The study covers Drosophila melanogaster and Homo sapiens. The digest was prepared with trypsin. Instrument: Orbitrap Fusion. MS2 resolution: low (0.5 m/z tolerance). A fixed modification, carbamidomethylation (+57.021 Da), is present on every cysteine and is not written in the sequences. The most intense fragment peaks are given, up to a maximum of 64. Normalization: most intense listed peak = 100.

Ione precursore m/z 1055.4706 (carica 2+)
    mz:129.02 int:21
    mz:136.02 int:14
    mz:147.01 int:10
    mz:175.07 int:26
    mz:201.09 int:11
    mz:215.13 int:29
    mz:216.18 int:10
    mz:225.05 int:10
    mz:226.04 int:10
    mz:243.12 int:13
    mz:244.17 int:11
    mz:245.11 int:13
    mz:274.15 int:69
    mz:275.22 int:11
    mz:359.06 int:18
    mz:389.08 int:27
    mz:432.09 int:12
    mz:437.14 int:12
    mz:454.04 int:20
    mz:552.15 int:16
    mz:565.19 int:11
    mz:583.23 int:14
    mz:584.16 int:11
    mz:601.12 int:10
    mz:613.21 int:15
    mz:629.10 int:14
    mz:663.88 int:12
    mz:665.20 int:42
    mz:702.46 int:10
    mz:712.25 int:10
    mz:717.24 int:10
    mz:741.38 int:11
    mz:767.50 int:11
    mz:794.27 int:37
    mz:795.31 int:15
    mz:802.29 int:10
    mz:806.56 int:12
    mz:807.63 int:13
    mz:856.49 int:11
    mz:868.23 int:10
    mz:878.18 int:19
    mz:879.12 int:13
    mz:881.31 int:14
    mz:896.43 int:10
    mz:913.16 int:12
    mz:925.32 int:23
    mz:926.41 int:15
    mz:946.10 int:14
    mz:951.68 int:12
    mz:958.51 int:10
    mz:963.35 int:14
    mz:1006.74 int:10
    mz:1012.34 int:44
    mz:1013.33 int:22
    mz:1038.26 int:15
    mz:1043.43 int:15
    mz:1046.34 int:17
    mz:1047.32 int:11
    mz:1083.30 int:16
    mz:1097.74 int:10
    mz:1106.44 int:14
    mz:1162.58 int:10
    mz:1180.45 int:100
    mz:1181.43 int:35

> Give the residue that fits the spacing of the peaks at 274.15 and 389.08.
With a residue mass of 115.03, aspartate (D) matches the gap of 114.93.

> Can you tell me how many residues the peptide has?
Residue count: 18.

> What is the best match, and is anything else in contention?
ELNDETNNPASMELYDVR (99%)

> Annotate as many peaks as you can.
175.07: y(1); 274.15: y(2); 389.08: y(3); 552.15: y(4); 665.20: y(5); 794.27: y(6); 925.32: y(7); 1012.34: y(8); 1083.30: y(9); 1180.45: y(10); 243.12: b(2); 601.12: b(5); 225.05: b(2)-H2O; 454.04: b(4)-H2O; 913.16: b(8)-NH3; 1046.34: p-H2O++; 136.02: imm Y; 795.31: y(6) isotope; 926.41: y(7) isotope; 1013.33: y(8) isotope; 1181.43: y(10) isotope

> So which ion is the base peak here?
m/z 1180.45 corresponds to y(10), i.e. the last 10 residues (PASMELYDVR), charge 1+.

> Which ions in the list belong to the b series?
b2 and b5.